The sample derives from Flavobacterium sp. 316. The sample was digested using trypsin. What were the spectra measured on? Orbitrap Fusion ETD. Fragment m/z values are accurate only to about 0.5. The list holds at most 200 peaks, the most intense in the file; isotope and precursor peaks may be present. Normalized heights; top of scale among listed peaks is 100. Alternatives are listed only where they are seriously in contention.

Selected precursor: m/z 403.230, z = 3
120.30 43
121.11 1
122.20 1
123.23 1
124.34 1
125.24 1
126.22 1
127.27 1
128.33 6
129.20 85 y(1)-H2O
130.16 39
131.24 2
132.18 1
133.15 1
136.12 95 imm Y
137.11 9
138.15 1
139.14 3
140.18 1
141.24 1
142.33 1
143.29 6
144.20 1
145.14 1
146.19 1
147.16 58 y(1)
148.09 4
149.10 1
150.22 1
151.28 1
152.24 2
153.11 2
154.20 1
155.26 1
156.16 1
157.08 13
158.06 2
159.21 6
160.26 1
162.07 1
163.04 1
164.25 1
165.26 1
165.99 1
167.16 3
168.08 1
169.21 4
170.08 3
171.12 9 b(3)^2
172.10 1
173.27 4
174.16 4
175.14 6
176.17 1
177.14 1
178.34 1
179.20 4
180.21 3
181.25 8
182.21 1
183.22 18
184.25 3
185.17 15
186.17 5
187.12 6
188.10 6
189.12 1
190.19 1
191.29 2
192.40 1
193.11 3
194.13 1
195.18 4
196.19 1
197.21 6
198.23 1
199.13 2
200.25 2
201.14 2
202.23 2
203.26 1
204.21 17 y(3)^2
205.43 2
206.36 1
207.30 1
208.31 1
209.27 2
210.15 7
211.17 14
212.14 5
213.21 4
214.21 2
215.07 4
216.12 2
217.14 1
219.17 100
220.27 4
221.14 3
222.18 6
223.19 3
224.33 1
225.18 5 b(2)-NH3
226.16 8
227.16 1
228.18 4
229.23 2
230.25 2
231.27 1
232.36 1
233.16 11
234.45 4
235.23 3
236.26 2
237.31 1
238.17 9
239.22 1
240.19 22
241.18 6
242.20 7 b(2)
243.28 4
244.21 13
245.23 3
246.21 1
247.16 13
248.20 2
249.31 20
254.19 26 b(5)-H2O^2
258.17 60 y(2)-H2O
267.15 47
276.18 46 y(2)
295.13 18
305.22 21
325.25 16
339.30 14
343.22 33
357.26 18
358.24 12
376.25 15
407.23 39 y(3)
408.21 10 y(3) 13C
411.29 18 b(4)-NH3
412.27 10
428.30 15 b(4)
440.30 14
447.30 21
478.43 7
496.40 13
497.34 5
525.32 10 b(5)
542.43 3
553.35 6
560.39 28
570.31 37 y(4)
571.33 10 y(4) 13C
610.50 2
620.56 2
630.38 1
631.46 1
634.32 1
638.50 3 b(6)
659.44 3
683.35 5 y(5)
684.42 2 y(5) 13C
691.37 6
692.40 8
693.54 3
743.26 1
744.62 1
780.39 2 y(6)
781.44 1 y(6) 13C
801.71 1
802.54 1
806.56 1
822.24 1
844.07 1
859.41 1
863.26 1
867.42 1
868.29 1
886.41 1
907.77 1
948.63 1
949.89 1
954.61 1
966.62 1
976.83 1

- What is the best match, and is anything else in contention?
  IKVSPLYMEK
Conf.: near certain, 99%
Other possibilities: none found

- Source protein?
  SusD family protein (BB050_03292, A0AAC9GKM1, Flavobacterium anhuiense), residues 410 to 419 (shared; other genes: 2).

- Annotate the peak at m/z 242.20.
  Identity of m/z 242.20: b(2) - the first 2 residues (IK), charge 1+.

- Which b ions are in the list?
  b2, b3, b4, b5 and b6.

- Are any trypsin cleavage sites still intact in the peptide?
  The count is 1, after K2.